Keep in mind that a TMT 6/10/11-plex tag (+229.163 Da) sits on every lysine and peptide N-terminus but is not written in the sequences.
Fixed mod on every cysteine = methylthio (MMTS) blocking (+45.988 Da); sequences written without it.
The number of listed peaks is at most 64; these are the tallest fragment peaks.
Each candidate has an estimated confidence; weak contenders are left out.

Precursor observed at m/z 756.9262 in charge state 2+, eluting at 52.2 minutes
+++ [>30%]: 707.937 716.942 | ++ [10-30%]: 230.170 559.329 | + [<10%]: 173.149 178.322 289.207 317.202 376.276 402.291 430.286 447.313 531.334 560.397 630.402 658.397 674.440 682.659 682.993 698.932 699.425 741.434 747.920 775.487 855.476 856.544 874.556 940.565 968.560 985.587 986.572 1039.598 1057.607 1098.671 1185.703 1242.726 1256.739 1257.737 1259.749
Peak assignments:
y(1) +K 376.28
y(2) +A 447.31
y(3) +I 560.40
y(4) +N 674.44
b(1) +S 317.20
b(2) +L 430.29
b(3) +E 559.33
b(4) +V 658.40
y(6)-H3PO4 856.54
y(7)-H3PO4 985.59
y(8)-H3PO4 1098.67
b(5)-H3PO4 741.43
b(6)-H3PO4 855.48
b(7)-H3PO4 968.56
b(8)-H3PO4 1039.60
a(1) 289.21
a(2) 402.29
a(3) 531.33
a(4) 630.40
precursor-H3PO4++ 707.94
precursor-H2O++ 747.92
tag ion 230.17
Possible identities:
1) SLEVT[Phospho]NIAK [99%]
Modified residues: phosphorylation on T5; Molecular formula: C58[13C]8H116N13[15N]2O22P; Mass error: +0.8 ppm; Explained intensity: 72%; Bond coverage: 8 of 8; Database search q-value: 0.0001; From protein: Titin (Ttn, A2ASS6); Location: 25613-25621; Species: Mus musculus; Neutral mass: 1511.838 Da; Residues whose order the peaks leave open: none

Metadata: Organism(s): Mus musculus. Experimental condition: strain: C57BL/6J; material: quadriceps muscle; extract: TiO2 phosphopeptide enrichment (acetyl-lysine flow-through); sex: male; mixed groups: young, aged, aged + Corylin, pooled reference. Protease used: trypsin. Measured on Orbitrap Fusion Lumos.